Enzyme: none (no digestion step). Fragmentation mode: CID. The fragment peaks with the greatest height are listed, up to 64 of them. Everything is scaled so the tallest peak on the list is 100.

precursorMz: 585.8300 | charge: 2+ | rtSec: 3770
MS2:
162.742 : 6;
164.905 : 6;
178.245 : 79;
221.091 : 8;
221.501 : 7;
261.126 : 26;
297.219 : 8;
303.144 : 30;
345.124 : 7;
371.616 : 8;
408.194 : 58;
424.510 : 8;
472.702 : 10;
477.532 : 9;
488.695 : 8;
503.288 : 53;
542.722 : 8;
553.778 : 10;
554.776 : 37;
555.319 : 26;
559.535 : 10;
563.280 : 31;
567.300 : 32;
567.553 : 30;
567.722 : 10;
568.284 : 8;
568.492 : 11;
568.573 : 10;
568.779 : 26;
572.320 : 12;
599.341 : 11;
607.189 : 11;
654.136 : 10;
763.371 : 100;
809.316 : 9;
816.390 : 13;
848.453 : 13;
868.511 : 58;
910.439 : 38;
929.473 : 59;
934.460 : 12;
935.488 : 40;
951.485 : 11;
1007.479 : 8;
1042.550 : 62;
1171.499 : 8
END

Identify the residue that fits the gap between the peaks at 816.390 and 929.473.
The interval measures 113.083 and matches leucine or isoleucine (L/I), residue mass 113.084.

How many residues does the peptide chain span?
Residue count: 10.

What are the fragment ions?
1042.550 = y9, 929.473 = y8, 868.511 = b8, 503.288 = b9^2+, 303.144 = y2, 816.390 = y7, 572.320 = y5, 599.341 = b5

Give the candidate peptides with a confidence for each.
- KIIEDLGVHF (0.99)